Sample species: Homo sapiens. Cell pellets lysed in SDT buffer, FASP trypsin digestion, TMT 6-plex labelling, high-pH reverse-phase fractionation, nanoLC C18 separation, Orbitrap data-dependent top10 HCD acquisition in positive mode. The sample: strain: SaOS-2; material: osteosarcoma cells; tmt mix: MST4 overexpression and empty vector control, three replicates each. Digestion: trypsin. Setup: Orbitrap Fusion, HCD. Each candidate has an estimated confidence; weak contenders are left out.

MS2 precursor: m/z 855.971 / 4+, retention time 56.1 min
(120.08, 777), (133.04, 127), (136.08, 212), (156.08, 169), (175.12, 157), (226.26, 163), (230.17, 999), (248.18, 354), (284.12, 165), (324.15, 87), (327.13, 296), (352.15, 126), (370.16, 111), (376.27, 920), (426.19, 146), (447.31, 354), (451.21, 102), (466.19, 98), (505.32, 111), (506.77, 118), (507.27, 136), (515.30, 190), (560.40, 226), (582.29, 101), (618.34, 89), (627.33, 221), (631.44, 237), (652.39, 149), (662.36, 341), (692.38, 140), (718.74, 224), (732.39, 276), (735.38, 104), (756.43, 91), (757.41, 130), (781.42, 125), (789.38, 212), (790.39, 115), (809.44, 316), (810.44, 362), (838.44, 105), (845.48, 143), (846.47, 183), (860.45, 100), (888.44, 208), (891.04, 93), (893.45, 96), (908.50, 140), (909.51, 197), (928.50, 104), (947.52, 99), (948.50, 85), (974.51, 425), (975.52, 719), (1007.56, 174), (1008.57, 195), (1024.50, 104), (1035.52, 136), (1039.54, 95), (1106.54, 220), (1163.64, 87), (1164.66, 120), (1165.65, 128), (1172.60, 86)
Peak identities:
120.08,imm. F
133.04,imm. C(cam)
230.17,cleaved tag
284.12,int(PAD)
376.27,y1
447.31,y2
515.30,b3
560.40,y3
631.44,y4
789.38,b5
860.45,a6
888.44,b6
1035.52,b7
1106.54,b8
Proposed peptides:
1. (+229.16)-LGN(+0.98)NC(+57.02)VFAPADVTSEK(+229.16)DVQTALALAK(+229.16) | 85%
2. anything else | 15%
Modifications: a TMT 6/10/11-plex tag on the N-terminus, deamidation on N3, carbamidomethylation on C5, a TMT 6/10/11-plex tag on K16 and a TMT 6/10/11-plex tag on K26
Share of listed intensity explained: 36%
Bond coverage: 9 of 25
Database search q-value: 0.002
From protein: 3-hydroxyacyl-CoA dehydrogenase type-2 (HSD17B10, Q99714)
Position in protein: 54-79
Species: Homo sapiens